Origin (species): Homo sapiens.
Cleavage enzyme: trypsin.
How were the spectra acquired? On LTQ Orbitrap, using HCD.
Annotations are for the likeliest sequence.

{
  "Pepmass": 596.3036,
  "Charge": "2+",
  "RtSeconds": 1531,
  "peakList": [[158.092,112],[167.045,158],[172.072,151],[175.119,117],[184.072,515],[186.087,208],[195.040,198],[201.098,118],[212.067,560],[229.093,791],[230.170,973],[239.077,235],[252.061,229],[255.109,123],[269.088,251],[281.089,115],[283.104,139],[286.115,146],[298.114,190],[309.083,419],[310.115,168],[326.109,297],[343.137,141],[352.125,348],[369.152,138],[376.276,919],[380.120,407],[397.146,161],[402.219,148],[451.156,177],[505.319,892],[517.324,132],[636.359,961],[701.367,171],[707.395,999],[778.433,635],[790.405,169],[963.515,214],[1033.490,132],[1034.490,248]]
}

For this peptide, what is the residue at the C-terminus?
That is lysine (K).

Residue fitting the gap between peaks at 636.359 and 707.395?
The gap equals 71.036 and corresponds to alanine (A), which has a residue mass of 71.037.

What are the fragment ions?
{"376.276": "y_1 +K[TMT6plex]", "505.319": "y_2 +E", "636.359": "y_3 +M", "707.395": "y_4 +A", "778.433": "y_5 +A", "963.515": "y_8 +GGA", "229.093": "b_2 +NN", "286.115": "b_3 +G", "343.137": "b_4 +G", "212.067": "b_2-NH3", "269.088": "b_3-NH3", "326.109": "b_4-NH3", "397.146": "b_5-NH3", "201.098": "a_2", "172.072": "NG internal", "186.087": "GGA internal", "230.170": "tag ion"}

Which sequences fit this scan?
NNGGAAAMEK[TMT6plex]
Reliability: very strong

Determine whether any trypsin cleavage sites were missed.
None were missed.

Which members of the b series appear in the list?
b2, b3 and b4.

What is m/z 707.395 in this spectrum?
m/z 707.395 is labelled y_4, which refers to the last 4 residues (AMEK), charge 1+.

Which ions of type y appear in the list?
y1, y2, y3, y4, y5 and y8.